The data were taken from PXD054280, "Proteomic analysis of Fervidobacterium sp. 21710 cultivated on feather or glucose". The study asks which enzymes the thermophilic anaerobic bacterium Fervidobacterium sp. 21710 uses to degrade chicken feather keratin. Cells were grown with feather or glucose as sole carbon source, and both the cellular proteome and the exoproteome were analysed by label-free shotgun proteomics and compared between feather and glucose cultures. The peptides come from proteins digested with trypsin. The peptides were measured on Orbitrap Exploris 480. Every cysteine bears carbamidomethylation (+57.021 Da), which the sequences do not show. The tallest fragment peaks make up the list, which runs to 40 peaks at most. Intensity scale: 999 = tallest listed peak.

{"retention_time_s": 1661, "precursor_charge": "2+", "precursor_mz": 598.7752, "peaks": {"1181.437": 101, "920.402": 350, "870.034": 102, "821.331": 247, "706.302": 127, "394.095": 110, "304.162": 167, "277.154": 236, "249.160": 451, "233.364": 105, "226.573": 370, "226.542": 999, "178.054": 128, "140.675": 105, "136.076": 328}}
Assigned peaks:
304.162  y2 +ER
706.302  y6
821.331  y7 +D
920.402  y8 +V
277.154  b2 +IY
249.160  a2
136.076  Imm-Y
Likeliest peptide: IYVDTEGDER (0.90)
Chemical formula: C50H77N13O21
Monoisotopic mass: 1195.5357 Da
Precursor mass error: +0.1 ppm
Intensity explained: 49%
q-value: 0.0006